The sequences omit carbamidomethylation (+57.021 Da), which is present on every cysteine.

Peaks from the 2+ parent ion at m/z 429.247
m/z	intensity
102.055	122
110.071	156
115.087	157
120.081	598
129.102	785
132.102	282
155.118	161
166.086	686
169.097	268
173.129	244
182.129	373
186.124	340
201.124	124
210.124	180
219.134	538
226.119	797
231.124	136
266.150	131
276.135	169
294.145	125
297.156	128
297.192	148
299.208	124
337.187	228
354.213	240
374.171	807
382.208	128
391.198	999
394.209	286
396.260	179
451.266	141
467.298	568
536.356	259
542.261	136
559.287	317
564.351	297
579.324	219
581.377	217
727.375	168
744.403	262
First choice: IGKPAPQF
Confidence: 0.99
PTMs: none; Theoretical neutral mass: 856.4807 Da; Matched intensity: 66%; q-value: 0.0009; Protein match: Peroxiredoxin prdx-2 (prdx-2, A0A0K3AUJ9); Protein's organism: Caenorhabditis elegans
Interpreted peaks: 166.09 y1+ | 294.15 y2+ | 391.20 y3+ | 559.29 y5+ | 744.40 y7+ | 299.21 b3+ | 396.26 b4+ | 467.30 b5+ | 564.35 b6+ | 276.14 y2-H2O+ | 374.17 y3-NH3+ | 542.26 y5-NH3+ | 727.38 y7-NH3+ | 536.36 a6+ | 169.10 internal PA | 186.12 internal GK | 226.12 internal PQ | 266.15 internal PAP | 297.16 internal APQ | 297.19 internal KPA | 354.21 internal GKPA | 394.21 internal PAPQ | 120.08 Imm-F

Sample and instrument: In terms of species, the sample is from Caenorhabditis elegans. Conditions of this sample: strain: syp-4::ha(ie29); gfp::cosa-1(meIs8); genotype: HA-tagged SYP-4, GFP-tagged COSA-1; material: meiotic nuclei from germline; time: young adult (48 hours after L1); medium: peptone-enriched nematode growth medium with E. coli OP50; treatment: bait: anti-HA antibody (SYP-4::HA); extract: anti-HA immunoprecipitation, in-gel digestion. The protein sample was treated with chymotrypsin for digestion.